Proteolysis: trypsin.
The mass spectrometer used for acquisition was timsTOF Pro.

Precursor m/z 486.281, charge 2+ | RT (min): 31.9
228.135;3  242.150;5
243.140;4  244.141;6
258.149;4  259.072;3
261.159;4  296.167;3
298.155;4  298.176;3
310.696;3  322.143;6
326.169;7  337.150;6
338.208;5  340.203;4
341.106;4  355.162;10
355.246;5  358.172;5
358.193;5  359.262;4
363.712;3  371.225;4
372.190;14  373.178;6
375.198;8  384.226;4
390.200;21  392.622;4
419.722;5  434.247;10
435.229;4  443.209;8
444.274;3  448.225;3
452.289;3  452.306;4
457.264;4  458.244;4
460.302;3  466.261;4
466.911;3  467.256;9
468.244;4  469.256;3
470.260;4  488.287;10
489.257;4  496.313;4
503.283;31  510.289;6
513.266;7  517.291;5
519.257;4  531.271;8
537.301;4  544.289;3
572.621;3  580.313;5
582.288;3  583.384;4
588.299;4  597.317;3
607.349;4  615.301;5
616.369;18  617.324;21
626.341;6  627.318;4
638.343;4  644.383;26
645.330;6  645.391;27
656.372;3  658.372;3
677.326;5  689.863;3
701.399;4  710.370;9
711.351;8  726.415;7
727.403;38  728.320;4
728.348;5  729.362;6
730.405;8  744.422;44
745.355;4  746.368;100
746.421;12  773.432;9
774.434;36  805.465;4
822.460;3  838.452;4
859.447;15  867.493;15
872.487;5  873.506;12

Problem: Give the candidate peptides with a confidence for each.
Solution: NIQLIENK [0.99]

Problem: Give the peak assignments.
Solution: 261.159 is y2, 390.200 is y3, 503.283 is y4, 616.369 is y5, 744.422 is y6, 228.135 is b2, 372.190 is y3-H2O, 373.178 is y3-NH3, 243.140 is y4-H2O++, 726.415 is y6-H2O, 727.403 is y6-NH3, 363.712 is y6-H2O++, 470.260 is int LIEN

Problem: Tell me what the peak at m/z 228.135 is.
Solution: You are looking at b2 at m/z 228.135, which corresponds to the first 2 residues (NI), charge 1+.

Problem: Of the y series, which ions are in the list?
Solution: y2, y3, y4, y5 and y6.

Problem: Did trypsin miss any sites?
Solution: No missed cleavages.